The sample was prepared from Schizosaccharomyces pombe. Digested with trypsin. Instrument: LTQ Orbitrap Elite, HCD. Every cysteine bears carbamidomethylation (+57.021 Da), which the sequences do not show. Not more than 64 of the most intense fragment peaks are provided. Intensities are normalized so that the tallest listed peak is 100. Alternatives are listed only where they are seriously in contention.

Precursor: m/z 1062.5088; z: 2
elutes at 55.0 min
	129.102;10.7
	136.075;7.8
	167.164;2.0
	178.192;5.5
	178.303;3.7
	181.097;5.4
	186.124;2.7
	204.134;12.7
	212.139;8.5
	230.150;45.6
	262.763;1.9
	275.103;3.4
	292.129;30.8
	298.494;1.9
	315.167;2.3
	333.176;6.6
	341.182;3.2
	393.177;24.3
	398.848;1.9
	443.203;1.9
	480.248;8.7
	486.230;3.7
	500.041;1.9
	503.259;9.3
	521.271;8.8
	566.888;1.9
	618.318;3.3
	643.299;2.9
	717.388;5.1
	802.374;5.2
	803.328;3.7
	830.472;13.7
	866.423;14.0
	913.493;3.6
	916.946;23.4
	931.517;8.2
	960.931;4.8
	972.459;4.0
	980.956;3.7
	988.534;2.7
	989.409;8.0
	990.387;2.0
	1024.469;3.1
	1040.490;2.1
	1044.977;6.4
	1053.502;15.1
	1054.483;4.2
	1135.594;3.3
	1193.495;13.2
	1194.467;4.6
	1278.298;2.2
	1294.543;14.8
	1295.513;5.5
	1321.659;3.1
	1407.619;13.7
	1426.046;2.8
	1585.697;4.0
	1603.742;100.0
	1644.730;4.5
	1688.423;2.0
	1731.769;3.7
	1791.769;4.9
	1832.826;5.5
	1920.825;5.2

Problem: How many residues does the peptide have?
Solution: 18 residues long.

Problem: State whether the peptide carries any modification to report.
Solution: Nope.

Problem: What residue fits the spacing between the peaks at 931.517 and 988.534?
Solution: Peak-to-peak difference 57.017; matches glycine (G), residue mass 57.021.

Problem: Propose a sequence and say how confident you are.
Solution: YQTKPVLTGFGECYFEGK
Chance of being right: 0.99

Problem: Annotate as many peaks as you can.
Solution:
y1-H2O 129.10
immonium Y 136.08
y2-H2O 186.12
y2 204.13
int. TK-H2O 212.14
int. TK 230.15
b2-NH3 275.10
b2 292.13
y3-H2O 315.17
y3 333.18
b3 393.18
y4 480.25
b4-H2O 503.26
b4 521.27
b5 618.32
y5 643.30
b6 717.39
y14++ 802.37
y6 803.33
b7 830.47
y15++ 866.42
y16++ 916.95
b8 931.52
b16++ 960.93
y17-NH3++ 972.46
b17-NH3++ 980.96
b9 988.53
y8 989.41
p-H2O++ 1053.50
b10 1135.59
y10 1193.50
y11 1294.54
b12 1321.66
y12 1407.62
y14 1603.74

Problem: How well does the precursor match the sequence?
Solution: Since the calculated m/z is 1062.5090, the error works out to -0.2 ppm.